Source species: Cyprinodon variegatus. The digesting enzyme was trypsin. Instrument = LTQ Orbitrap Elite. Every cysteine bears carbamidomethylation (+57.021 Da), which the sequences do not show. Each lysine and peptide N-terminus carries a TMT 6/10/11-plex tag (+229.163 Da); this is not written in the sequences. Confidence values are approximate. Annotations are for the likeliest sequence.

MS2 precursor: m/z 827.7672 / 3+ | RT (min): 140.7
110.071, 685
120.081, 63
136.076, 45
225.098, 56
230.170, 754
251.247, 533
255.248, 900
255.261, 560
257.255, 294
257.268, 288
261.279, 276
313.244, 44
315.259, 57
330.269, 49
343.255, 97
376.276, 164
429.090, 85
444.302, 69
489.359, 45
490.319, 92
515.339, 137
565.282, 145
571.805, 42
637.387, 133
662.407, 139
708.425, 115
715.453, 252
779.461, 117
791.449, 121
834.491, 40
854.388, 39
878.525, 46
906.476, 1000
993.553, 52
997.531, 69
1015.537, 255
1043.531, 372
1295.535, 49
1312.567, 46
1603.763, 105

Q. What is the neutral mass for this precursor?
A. Mass (neutral) 2480.280 Da, computed as (m/z − 1.00728) × 3.

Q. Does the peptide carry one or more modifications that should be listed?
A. No, nothing to report.

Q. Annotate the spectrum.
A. y1 = 376.276 | y2 = 490.319 | y3 = 637.387 | y4 = 708.425 | y5 = 779.461 | y6 = 878.525 | y7 = 993.553 | b1 = 343.255 | b2 = 444.302 | b3 = 515.339 | b4 = 662.407 | b5 = 791.449 | b6 = 906.476 | b7 = 1043.531 | b8^2 = 571.805 | b12 = 1603.763 | a1 = 315.259 | a7 = 1015.537 | Imm-H = 110.071 | Imm-F = 120.081 | tag ion = 230.170

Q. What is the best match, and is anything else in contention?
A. ITAFEDHVQSMDVAAFNK (confidence 99%)

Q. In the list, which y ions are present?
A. y1, y2, y3, y4, y5, y6 and y7.

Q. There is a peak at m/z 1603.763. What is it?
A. The peak at m/z 1603.763 comes from b12, that is, the first 12 residues (ITAFEDHVQSMD), charge 1+.

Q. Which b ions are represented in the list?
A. b1, b2, b3, b4, b5, b6, b7, b8 and b12.